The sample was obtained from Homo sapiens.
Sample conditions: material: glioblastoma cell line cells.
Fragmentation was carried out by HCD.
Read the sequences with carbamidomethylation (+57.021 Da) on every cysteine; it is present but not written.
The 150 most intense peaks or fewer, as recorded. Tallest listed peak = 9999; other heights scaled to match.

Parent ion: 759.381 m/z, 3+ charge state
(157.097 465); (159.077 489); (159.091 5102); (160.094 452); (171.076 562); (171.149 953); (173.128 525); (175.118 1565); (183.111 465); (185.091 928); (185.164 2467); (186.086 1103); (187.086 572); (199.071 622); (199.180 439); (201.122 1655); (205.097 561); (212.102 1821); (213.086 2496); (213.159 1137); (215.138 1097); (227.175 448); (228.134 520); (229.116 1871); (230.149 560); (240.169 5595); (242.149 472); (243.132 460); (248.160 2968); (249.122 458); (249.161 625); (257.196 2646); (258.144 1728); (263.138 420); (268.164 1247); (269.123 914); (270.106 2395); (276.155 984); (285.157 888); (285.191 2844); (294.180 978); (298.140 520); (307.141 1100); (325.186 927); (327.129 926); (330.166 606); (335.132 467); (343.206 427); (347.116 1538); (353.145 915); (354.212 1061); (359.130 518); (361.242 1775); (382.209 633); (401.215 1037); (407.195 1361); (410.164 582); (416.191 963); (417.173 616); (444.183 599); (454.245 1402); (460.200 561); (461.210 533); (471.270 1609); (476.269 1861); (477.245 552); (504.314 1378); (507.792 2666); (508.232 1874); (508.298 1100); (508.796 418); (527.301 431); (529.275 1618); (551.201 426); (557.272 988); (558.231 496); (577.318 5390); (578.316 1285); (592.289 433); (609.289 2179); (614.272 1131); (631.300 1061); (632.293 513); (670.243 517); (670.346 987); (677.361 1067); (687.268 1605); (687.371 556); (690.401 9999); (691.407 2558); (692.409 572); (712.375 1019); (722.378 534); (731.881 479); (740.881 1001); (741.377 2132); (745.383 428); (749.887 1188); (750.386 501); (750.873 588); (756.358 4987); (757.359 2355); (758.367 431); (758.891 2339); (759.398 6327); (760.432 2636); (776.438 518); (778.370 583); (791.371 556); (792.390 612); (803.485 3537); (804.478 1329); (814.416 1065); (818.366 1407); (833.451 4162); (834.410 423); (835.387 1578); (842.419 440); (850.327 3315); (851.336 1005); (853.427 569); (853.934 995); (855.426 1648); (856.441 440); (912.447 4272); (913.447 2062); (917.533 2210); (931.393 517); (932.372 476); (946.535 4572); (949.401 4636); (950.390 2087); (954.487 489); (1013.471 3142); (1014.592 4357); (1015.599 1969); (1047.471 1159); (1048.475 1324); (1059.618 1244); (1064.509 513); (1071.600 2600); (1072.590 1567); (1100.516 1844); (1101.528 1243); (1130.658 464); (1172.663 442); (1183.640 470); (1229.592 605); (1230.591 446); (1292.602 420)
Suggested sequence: (+43.01)-KIWCFGPDGTGPNILTDITK (prob. 99%)
Theoretical neutral mass: 2275.1307 Da
Share of listed intensity explained: 40%
Bonds covered: 16 of 19
Protein: Elongation factor 2 (EEF2, P13639)
Residues: 648-667
Species: Homo sapiens
Observed mass: 2275.121 Da
Assigned peaks:
690.401 → y6
577.318 → y5
159.091 → imm W
1014.592 → y9
803.485 → y7
248.160 → y2
285.191 → b2
507.792 → y9^2
257.196 → a2
1071.600 → y10
691.407 → y6 iso1
270.106 → GPD internal
917.533 → y8
741.377 → y15-17^2
1015.599 → y9 iso1
476.269 → y4
361.242 → y3
471.270 → b3
835.387 → b6
818.366 → b6-17
454.245 → b3-17
1048.475 → b8 iso1
578.316 → y5 iso1
268.164 → b2-17
749.887 → y15^2
1047.471 → b8
614.272 → b4-17
508.298 → y9^2 iso1
814.416 → y16-18^2
631.300 → b4
712.375 → y14-18^2
740.881 → y15-18^2
325.186 → PNI internal
327.129 → GPDG internal
269.123 → GPN internal
382.209 → GPNI internal
249.161 → y2 iso1
417.173 → FGPD internal
330.166 → LTD internal
778.370 → b5
692.409 → y6 iso2
460.200 → IWC internal
230.149 → y2-18
750.386 → y15^2 iso1
160.094 → imm W iso1
1172.663 → y11
527.301 → y10-18^2
508.796 → y9^2 iso2